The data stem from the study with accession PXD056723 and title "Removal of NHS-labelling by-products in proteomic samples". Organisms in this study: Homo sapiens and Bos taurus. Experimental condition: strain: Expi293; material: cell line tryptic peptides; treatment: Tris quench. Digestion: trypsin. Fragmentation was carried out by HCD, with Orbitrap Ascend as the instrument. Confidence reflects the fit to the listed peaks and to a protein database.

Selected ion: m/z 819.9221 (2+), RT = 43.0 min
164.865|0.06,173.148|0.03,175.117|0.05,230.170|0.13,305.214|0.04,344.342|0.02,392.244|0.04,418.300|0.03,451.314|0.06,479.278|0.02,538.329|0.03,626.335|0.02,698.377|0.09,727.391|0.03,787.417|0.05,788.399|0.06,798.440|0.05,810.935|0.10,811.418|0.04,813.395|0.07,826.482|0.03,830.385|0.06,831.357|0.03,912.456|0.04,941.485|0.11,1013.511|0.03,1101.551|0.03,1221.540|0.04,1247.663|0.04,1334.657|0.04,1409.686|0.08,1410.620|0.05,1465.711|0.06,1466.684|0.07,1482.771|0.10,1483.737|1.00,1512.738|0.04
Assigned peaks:
  451.31 y1 +K[TMTpro]
  698.38 y3 +C[Carbamidomethyl]S
  813.40 y4 +D
  912.46 y5 +V
  1013.51 y6 +T
  392.24 b1 +[TMTpro]-S
  479.28 b2 +S
  626.34 b3 +F
  727.39 b4 +T
  941.49 b6 +VD
  810.94 p-H2O^2
  811.42 p-NH3^2
  305.21 whole tag
Suggested sequence: [TMTpro]-SSFTVDC[Carbamidomethyl]SK[TMTpro] [highly likely]
Elemental formula: C58[13C]14H117N13[15N]4O23S
Calculated mass: 1637.8580 Da
Matched intensity: 25%
Bonds covered: 7 of 8
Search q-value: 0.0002
Order not shown by the fragments: C7-S8